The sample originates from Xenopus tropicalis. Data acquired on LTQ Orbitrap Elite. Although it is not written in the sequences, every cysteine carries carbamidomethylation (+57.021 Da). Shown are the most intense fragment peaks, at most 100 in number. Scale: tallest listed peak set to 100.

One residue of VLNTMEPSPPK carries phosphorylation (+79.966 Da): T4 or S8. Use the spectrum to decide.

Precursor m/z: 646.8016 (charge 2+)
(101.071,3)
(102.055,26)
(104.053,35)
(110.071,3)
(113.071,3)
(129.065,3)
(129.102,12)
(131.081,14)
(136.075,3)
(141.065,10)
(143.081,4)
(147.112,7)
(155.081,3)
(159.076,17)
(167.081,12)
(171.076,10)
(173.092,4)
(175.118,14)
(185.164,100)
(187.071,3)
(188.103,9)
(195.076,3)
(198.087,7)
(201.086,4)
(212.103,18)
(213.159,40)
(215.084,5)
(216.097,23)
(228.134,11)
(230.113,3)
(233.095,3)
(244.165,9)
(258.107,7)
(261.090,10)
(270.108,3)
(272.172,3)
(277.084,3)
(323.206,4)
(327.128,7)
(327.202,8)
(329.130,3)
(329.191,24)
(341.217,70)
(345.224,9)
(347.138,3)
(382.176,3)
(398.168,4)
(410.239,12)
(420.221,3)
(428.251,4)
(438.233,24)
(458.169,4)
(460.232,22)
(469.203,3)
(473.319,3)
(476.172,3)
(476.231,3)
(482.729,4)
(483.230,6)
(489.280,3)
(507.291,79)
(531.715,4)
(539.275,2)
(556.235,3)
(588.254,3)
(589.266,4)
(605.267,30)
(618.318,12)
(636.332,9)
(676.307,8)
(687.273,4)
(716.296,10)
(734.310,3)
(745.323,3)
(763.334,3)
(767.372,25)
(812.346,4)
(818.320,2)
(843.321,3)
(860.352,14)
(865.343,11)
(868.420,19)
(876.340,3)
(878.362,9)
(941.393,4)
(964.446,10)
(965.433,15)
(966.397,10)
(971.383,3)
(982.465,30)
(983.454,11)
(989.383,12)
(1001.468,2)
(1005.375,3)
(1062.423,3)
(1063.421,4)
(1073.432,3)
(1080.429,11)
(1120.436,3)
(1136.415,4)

Agreement with y5 at 605.267 and y6 at 734.310 is found for S8 but not for T4. The modification is assigned to S8: VLNTMEPS(+79.97)PPK.

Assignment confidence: 99%
What each peak is: immonium E 102.055 | immonium M 104.053 | y1-H2O 129.102 | y1 147.112 | a2 185.164 | int(NT-CO) 188.103 | int(NT-H2O) 198.087 | b2 213.159 | int(TM-H2O) 215.084 | int(NT) 216.097 | int(LN) 228.134 | int(TM) 233.095 | y2 244.165 | int(ME) 261.090 | y3-H2O 323.206 | b3 327.202 | int(NTM-H2O) 329.130 | y3 341.217 | int(NTM) 347.138 | b4-H2O 410.239 | b4 428.251 | y5-H3PO4 507.291 | y9-H2O++ 531.715 | y5 605.267 | y6-H3PO4 636.332 | y6-H2O 716.296 | y6 734.310 | b7-H2O 767.372 | y7 865.343 | y8-H3PO4 868.420 | y8 966.397 | y9-H3PO4 982.465 | y9-H3PO4 iso1 983.454 | y9-H2O 1062.423 | y9-NH3 1063.421